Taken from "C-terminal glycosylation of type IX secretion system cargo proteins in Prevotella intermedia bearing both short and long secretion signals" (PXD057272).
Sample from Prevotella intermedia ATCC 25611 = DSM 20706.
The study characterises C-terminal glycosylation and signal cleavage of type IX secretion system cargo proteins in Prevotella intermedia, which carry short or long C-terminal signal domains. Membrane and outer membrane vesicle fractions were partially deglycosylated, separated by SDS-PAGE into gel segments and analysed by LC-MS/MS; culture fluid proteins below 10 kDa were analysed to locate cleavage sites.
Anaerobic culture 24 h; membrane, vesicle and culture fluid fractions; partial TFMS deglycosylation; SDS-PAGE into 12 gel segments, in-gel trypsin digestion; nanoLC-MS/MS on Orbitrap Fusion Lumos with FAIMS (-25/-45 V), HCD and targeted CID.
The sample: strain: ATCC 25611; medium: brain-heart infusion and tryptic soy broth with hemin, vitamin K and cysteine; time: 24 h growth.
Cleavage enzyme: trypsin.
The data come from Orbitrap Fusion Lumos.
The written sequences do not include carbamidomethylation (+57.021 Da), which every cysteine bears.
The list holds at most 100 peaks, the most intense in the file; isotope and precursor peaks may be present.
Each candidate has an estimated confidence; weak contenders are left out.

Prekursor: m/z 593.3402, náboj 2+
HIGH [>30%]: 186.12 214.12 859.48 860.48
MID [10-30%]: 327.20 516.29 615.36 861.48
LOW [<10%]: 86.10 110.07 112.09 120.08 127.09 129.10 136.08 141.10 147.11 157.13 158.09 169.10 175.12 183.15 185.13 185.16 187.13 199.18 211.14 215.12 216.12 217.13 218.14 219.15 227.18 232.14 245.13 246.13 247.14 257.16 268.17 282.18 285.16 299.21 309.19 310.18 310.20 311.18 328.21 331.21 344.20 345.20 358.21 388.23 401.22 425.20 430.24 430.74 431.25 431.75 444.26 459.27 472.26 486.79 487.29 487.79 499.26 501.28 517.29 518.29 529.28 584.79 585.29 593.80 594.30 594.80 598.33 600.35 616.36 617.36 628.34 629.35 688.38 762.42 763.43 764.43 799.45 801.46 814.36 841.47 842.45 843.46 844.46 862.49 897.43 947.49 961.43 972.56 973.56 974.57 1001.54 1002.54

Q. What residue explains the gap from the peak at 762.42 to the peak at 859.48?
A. The observed gap, 97.06, agrees with the residue mass of proline (P), 97.05.

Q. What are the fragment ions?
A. 175.12 (y1 +R), 232.14 (y2 +G), 331.21 (y3 +V), 388.23 (y4 +G), 459.27 (y5 +A), 516.29 (y6 +G), 615.36 (y7 +V), 762.42 (y8 +F), 859.48 (y9 +P), 430.24 (y9^2), 972.56 (y10 +I), 486.79 (y10^2), 214.12 (b2 +NV), 327.20 (b3 +I), 158.09 (y1-NH3), 499.26 (y6-NH3), 598.33 (y7-NH3), 842.45 (y9-NH3), 309.19 (b3-H2O), 310.18 (b3-NH3), 186.12 (a2), 299.21 (a3), 183.15 (int. IP-CO), 211.14 (int. IP), 217.13 (int. PF-CO), 219.15 (int. FV-CO), 245.13 (int. PF), 247.14 (int. FV), 285.16 (int. VGAG), 344.20 (int. PFV), 358.21 (int. IPF), 401.22 (int. PFVG), 472.26 (int. PFVGA), 529.28 (int. PFVGAG), 86.10 (imm(L/I)), 112.09 (imm(R-NH3)), 120.08 (imm(F)), 187.13 (a2 M+1), 215.12 (b2 M+1), 216.12 (b2 M+2), 218.14 (int. PF-CO M+1), 246.13 (int. PF M+1), 310.20 (b3-H2O M+1), 311.18 (b3-NH3 M+1), 328.21 (b3 M+1), 345.20 (int. PFV M+1), 430.74 (y9^2 M+1), 431.25 (y9^2 M+2), 431.75 (y9^2 M+3), 487.29 (y10^2 M+1), 487.79 (y10^2 M+2), 517.29 (y6 M+1), 518.29 (y6 M+2), 616.36 (y7 M+1), 617.36 (y7 M+2), 763.43 (y8 M+1), 764.43 (y8 M+2), 843.46 (y9-NH3 M+1), 844.46 (y9-NH3 M+2), 860.48 (y9 M+1), 861.48 (y9 M+2), 862.49 (y9 M+3), 973.56 (y10 M+1), 974.57 (y10 M+2)

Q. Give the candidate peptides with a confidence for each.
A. NVIPFVGAGVGR (prob. 99%)